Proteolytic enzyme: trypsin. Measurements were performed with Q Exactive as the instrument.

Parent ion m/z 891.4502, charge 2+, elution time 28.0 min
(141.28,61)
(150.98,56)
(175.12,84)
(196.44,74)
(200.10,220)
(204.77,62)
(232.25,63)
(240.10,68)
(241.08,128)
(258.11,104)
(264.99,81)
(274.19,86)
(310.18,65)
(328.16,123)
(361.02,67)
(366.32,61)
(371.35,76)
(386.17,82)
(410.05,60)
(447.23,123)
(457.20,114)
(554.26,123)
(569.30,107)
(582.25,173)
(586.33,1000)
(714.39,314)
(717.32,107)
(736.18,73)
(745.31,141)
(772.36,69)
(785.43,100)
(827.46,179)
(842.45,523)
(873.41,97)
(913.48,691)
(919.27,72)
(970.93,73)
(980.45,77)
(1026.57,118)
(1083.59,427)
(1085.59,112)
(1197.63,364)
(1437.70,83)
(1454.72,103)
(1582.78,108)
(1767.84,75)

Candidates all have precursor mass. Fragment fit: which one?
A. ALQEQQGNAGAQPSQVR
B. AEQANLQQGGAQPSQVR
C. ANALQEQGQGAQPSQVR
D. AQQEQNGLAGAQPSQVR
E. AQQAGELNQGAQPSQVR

D
Matched b and y ions by option: 7 for A, 6 for B, 6 for C, 14 for D and 11 for E.

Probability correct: 0.99
Annotated peaks: 586.33 y5; 913.48 y9; 842.45 y8; 1083.59 y11; 1197.63 y12; 714.39 y6; 200.10 b2; 328.16 b3; 1026.57 y10; 457.20 b4; 1582.78 y15; 569.30 y5-NH3; 258.11 int. QE; 785.43 y7; 274.19 y2; 175.12 y1; 1437.70 y14-NH3; 386.17 int. QQE; 980.45 b10-NH3; 240.10 int. QE-H2O